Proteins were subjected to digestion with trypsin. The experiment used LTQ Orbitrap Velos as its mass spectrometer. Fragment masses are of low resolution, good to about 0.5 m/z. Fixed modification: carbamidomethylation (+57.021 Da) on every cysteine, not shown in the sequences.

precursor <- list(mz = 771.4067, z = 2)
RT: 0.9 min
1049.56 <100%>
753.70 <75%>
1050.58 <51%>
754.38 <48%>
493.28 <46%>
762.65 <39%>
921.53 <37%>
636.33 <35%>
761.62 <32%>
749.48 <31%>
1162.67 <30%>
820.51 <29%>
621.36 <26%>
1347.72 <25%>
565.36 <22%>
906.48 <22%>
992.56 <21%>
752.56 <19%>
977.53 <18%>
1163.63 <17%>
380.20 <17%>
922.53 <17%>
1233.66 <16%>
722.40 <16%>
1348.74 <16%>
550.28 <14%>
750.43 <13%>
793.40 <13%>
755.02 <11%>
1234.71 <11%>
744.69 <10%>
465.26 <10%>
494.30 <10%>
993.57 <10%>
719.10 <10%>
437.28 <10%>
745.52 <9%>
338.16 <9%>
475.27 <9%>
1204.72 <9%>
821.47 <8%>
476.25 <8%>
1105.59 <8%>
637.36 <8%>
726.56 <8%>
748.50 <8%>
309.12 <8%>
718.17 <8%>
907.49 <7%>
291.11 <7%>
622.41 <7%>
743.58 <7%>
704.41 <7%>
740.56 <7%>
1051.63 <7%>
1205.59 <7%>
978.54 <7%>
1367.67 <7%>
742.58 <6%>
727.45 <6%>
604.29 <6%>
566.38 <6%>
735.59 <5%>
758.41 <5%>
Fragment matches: y2 +YR = 338.16; y3 +V = 437.28; y4 +Q = 565.36; y5 +A = 636.33; y6 +L = 749.48; y7 +A = 820.51; y8 +T = 921.53; y9 +A = 992.56; y10 +G = 1049.56; y11 +L = 1162.67; y12 +A = 1233.66; y13 +N = 1347.72; b3 +GHN = 309.12; b4 +A = 380.20; b5 +L = 493.28; b6 +G = 550.28; b7 +A = 621.36; b8 +T = 722.40; b9 +A = 793.40; b10 +L = 906.48; b11 +A = 977.53; b12 +Q = 1105.59; b13 +V = 1204.72; b14 +Y = 1367.67; b3-H2O = 291.11; b5-H2O = 475.27; b7-NH3 = 604.29; b8-H2O = 704.41; a5 = 465.26; parent-H2O 2+ = 762.65; b5 M+1 = 494.30; y4 M+1 = 566.38; b7 M+1 = 622.41; y5 M+1 = 637.36; y6 M+1 = 750.43; y7 M+1 = 821.47; b10 M+1 = 907.49; y8 M+1 = 922.53; b11 M+1 = 978.54; y9 M+1 = 993.57; y10 M+1 = 1050.58; y11 M+1 = 1163.63; b13 M+1 = 1205.59; y12 M+1 = 1234.71; y13 M+1 = 1348.74
Putative IDs:
* GHNALGATALAQVYR, 99%
Modified residues: none
Calculated monoisotopic mass: 1540.8110 Da
Precursor mass error: -7.9 ppm
Matched intensity: 74%
Backbone bonds with an ion: 13 of 14
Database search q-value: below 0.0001